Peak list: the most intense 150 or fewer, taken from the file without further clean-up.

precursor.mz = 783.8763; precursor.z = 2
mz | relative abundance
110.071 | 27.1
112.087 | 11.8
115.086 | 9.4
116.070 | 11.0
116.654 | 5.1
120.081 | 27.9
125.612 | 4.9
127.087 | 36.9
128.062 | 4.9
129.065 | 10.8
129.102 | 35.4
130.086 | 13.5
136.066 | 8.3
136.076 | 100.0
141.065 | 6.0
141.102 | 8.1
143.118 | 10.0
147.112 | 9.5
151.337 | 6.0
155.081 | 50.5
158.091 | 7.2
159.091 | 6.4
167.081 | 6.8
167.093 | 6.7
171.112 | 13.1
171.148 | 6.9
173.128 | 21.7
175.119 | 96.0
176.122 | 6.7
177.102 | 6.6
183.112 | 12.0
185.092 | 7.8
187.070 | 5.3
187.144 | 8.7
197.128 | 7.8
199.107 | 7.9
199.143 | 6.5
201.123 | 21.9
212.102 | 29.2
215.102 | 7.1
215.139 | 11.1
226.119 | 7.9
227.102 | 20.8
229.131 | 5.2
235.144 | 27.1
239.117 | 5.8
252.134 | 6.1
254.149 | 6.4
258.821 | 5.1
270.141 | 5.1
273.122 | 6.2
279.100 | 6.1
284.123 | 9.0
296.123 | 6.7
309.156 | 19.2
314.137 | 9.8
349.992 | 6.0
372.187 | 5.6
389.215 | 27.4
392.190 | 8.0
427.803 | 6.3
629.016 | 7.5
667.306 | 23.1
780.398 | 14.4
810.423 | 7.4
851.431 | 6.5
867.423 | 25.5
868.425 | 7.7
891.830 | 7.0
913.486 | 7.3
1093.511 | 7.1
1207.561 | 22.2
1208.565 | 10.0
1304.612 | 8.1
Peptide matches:
1. YVPGGPESIYDVDR | 99%
Mods: none
Formula: C70H103N17O24
Calculated mass: 1565.7362 Da
Precursor error: +1.2 ppm
Intensity explained: 46%
Bonds covered: 8 of 13
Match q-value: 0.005
Measured neutral mass: 1565.738 Da
Order not shown by the fragments: Y1-V2, P6-E7, Y10-D11, V12-D13
Identified fragments: 112.087 = Imm-R-NH3, 136.076 = Imm-Y, 158.091 = y(1)-NH3, 175.119 = y(1), 176.122 = y(1) M+1, 212.102 = internal-PGG, 235.144 = a(2), 254.149 = internal-VPG, 273.122 = y(2)-NH3, 284.123 = internal-GPE, 296.123 = internal-PES-H2O, 309.156 = internal-PGGP, 314.137 = internal-PES, 372.187 = y(3)-NH3, 389.215 = y(3), 667.306 = y(5), 780.398 = y(6), 867.423 = y(7), 868.425 = y(7) M+1, 1093.511 = y(9), 1207.561 = y(11), 1208.565 = y(11) M+1, 1304.612 = y(12)

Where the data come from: Proteolytic enzyme: trypsin. Precursor fragmentation: HCD.